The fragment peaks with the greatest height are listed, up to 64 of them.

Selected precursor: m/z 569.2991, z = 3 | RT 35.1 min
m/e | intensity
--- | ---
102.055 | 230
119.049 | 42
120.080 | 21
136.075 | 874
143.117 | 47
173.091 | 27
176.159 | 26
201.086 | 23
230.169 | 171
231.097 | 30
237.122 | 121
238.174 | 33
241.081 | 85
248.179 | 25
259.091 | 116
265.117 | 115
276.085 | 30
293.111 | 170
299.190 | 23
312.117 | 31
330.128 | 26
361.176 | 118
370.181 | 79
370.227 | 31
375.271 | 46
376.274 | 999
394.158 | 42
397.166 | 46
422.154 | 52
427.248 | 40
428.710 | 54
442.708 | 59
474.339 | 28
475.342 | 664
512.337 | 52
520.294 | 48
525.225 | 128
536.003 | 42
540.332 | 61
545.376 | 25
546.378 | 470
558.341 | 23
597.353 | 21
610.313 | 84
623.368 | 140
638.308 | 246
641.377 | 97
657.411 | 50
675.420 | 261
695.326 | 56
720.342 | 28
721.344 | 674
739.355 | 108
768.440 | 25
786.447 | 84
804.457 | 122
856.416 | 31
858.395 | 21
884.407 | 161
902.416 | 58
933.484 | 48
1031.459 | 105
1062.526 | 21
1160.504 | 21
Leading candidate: (tmt)-S(ph)AGLTYEEAVK(tmt)
Estimated confidence: 99%
Could also be: nothing close
Mass error: +0.8 ppm
Share of listed intensity explained: 86%
Bond coverage: 9 of 10
Measured neutral mass: 1704.875 Da
Stretches of unproven order: A2-G3
Fragment ions: imm E = 102.055, imm Y = 136.075, int EA-28 = 173.091, int EA = 201.086, intact tag = 230.169, int EE-28 = 231.097, int TY-28 = 237.122, y2^2 = 238.174, int EE-18 = 241.081, int EE = 259.091, int TY = 265.117, int YE = 293.111, int EEA-18 = 312.117, int EEA = 330.128, b2-98 = 370.227, y1 = 376.274, int TYE = 394.158, b1 = 397.166, int YEE = 422.154, b3-98 = 427.248, y2 = 475.342, b3 = 525.225, b4-98 = 540.332, y3 = 546.378, a4 = 610.313, b4 = 638.308, b5-98 = 641.377, y4-18 = 657.411, y4 = 675.420, b5-18 = 721.344, b5 = 739.355, y5-18 = 786.447, y5 = 804.457, b6-18 = 884.407, b6 = 902.416, b7-98 = 933.484, b7 = 1031.459, b8-98 = 1062.526, b8 = 1160.504

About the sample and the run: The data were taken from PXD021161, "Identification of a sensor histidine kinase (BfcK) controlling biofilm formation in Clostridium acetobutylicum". This one is from Clostridium acetobutylicum. The sample: medium: P2 fermentation medium. Proteins were cut into peptides with trypsin. Data were collected with HCD fragmentation on Q Exactive.